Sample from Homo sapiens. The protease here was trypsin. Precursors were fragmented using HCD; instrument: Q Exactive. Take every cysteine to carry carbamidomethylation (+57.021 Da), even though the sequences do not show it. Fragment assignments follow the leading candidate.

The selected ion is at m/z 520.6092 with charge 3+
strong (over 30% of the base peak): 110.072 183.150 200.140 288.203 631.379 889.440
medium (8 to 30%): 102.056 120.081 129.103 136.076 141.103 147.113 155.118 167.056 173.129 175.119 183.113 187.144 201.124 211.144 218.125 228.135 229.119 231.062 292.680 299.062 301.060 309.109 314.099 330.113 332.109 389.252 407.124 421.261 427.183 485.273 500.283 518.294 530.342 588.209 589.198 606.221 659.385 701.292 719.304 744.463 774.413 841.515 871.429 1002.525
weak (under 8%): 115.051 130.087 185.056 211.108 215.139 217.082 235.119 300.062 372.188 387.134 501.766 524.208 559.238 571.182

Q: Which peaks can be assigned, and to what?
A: y1 +K = 147.113, y2 +K(+114.04) = 389.252, y3 +E = 518.294, y4 +I = 631.379, y5 +I = 744.463, y6 +P = 841.515, y6++ = 421.261, b6 = 606.221, b7 +L = 719.304, y1-H2O = 129.103, y1-NH3 = 130.087, y3-H2O = 500.283, b3-NH3 = 330.113, b4-NH3 = 387.134, b6-H2O = 588.209, b6-NH3 = 589.198, b7-H2O = 701.292, internal M(+15.99)GSD = 407.124, internal IEK(+114.04) = 485.273, Imm-E = 102.056

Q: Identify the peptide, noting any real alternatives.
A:
1. QAM(+15.99)GSDLPIIEK(+114.04)K (prob. 99%)

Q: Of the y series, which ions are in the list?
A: y1, y2, y3, y4, y5 and y6.